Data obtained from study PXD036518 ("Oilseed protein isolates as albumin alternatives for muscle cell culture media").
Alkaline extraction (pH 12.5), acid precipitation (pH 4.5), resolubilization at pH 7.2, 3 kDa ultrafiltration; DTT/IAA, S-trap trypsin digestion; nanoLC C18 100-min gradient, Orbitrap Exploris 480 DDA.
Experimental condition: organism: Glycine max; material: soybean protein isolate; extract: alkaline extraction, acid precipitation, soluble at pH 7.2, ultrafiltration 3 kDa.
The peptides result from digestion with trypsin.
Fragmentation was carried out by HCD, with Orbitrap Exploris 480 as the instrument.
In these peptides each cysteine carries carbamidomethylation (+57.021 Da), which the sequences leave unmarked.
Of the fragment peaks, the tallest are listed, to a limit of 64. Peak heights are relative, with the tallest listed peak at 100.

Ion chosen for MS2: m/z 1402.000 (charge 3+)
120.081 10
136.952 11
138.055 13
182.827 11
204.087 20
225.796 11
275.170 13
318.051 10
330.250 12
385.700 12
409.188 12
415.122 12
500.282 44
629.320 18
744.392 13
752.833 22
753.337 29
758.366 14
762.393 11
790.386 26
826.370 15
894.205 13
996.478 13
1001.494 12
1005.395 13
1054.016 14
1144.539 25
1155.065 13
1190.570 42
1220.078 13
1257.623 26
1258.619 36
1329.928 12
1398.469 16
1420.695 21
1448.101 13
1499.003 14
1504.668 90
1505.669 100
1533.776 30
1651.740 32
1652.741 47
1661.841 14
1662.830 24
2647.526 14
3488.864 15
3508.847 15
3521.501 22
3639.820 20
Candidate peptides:
- RPSYTNAPQEIYIQQGSGIFGMIFPGCPSTFEEPQQK as its M+1 isotope [0.35]
- RPSYTNAPQEIYIQ(deam)QGSGIFGMIFPGCPSTFEEPQQK [0.25]
- RPSYTNAPQEIYIQQ(deam)GSGIFGMIFPGCPSTFEEPQQK [0.25]
- something unlisted [0.15]
Precursor neutral mass: 4202.978 Da (M+1 peak)
Annotated peaks, assuming the first: 120.081 imm(F); 275.170 y2; 500.282 y4; 629.320 y5; 744.392 internal PQEIYI; 752.833 y13^2; 753.337 y13^2 M+1; 758.366 y6; 762.393 a7; 790.386 b7; 826.370 y14^2; 1144.539 b10; 1190.570 y10; 1220.078 b22^2; 1257.623 b11; 1258.619 b11 M+1; 1420.695 b12; 1504.668 y13; 1505.669 y13 M+1; 1533.776 b13; 1651.740 y14; 1652.741 y14 M+1; 1661.841 b14; 1662.830 b14 M+1